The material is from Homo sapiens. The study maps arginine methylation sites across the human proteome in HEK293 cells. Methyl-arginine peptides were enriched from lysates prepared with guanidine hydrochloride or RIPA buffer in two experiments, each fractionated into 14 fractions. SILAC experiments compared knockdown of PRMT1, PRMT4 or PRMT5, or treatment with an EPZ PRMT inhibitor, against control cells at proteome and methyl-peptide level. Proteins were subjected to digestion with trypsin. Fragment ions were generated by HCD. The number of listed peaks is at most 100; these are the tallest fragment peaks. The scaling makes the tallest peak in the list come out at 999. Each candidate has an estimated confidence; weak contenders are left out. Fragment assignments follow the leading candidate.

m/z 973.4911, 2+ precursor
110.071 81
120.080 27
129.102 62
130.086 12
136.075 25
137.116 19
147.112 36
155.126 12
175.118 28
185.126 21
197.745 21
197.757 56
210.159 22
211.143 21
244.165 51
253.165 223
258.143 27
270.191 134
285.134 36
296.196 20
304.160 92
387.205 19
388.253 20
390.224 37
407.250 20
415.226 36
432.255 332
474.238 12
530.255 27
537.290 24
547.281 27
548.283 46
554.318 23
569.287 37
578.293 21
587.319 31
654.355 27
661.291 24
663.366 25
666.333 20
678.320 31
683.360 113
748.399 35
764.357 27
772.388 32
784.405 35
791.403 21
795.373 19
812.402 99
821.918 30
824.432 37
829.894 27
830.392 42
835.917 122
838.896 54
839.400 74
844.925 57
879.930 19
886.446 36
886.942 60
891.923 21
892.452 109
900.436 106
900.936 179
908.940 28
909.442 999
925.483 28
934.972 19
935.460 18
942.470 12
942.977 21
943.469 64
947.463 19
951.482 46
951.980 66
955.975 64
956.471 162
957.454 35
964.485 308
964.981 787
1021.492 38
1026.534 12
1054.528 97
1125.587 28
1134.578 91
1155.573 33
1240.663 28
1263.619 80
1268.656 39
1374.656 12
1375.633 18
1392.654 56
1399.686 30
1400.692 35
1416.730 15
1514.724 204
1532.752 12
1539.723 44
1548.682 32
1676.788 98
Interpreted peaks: 147.112 y1, 432.255 y3, 547.281 y4, 678.320 y5, 791.403 y6, 892.452 y7, 1021.492 y8, 1134.578 y9, 1263.619 y10, 1392.654 y11, 1539.723 y12, 1676.788 y13, 838.896 y13++, 270.191 b2, 407.250 b3, 554.318 b4, 683.360 b5, 812.402 b6, 925.483 b7, 1054.528 b8, 1155.573 b9, 578.293 b9++, 1268.656 b10, 1399.686 b11, 1514.724 b12, 835.917 b13++, 900.436 b14++, 129.102 y1-H2O, 130.086 y1-NH3, 258.143 y2-H2O, 415.226 y3-NH3, 530.255 y4-NH3, 661.291 y5-NH3, 1374.656 y11-H2O, 1375.633 y11-NH3, 829.894 y13-H2O++, 253.165 b2-NH3, 390.224 b3-NH3, 537.290 b4-NH3, 666.333 b5-NH3, 795.373 b6-NH3, 569.287 b9-H2O++, 891.923 b14-NH3++, 784.405 a6, 1026.534 a8, 1240.663 a10, 964.485 precursor-H2O++, 964.981 precursor-NH3++, 285.134 int HF, 110.071 H immonium, 120.080 F immonium, 830.392 y13-H2O++ iso1, 839.400 y13++ iso1, 900.936 b14++ iso1, 1400.692 b11 iso1
Best candidate: LRHFEELETIMDREK
Match confidence: near certain
Modifications: none
Formula: C84H136N24O27S
Monoisotopic mass: 1944.9727 Da
Precursor mass error: -2.6 ppm
Matched intensity: 63%
Bonds covered: 13 of 14
From protein: SWI/SNF complex subunit SMARCC1 (SMARCC1, Q92922)
Location: 911-925
Order not shown by the fragments: L1-R2